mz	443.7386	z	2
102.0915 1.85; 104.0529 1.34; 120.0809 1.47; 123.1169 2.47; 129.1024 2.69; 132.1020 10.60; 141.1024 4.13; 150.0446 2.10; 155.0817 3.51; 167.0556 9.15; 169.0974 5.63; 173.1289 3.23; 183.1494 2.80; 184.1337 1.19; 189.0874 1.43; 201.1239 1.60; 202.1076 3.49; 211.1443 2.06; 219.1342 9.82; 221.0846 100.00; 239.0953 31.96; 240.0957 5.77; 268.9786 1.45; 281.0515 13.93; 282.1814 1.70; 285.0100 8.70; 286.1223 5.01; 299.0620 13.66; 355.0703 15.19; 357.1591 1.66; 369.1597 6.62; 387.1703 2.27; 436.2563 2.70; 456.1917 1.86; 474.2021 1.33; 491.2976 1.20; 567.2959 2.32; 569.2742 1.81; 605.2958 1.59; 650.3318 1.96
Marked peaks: y1 +L = 132.1020, y2 +S = 219.1342, y6 = 605.2958, b2 +AP = 169.0974, b3 +L = 282.1814, b5 +PG = 436.2563, b6 +M = 567.2959, y2-H2O = 201.1239, b7-H2O = 650.3318, a2 = 141.1024, imm. M = 104.0529
Candidates:
1. APLPGMTSL (confidence 90%)
PTMs: none | Formula: C39H67N9O12S | Precursor error: -0.4 ppm | Explained intensity: 15% | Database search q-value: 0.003 | From protein: Nuclear transcription factor Y subunit gamma (NFYC, Q13952) | Residues: 404-412

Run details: In terms of species, the sample is from Homo sapiens. Recorded for this sample: clinical group: metastatic ovarian cancer; extract: HLA class I immunopeptidome. No protease step here; the peptides were measured undigested. The instrument in this experiment was Orbitrap Eclipse; ions were fragmented by HCD.